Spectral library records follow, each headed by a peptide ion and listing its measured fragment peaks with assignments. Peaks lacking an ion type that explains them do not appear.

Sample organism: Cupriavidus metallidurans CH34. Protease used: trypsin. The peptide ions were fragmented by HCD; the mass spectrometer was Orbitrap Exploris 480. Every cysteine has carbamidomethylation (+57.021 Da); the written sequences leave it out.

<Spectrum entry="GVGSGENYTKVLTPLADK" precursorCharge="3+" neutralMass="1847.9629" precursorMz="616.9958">
<mass_to_charge>157.097 214.118 262.140 282.180 333.179 397.209 446.262 543.313 644.360 757.440 774.921 837.933 846.943 856.520 984.616 1085.651</mass_to_charge>
<relInt>70.5 15.5 41.1 18.3 54.6 19.1 9.5 100.0 34.8 36.6 15.8 16.9 37.0 22.3 18.9 29.4</relInt>
<label>"b2" "b3" "y2" "int PLA" "y3" "int PLAD" "y4" "y5" "y6" "y7" "y14²⁺" "y16-H2O²⁺" "y16²⁺" "y8" "y9" "y10"</label>
</Spectrum>
Certainty: firm, 99%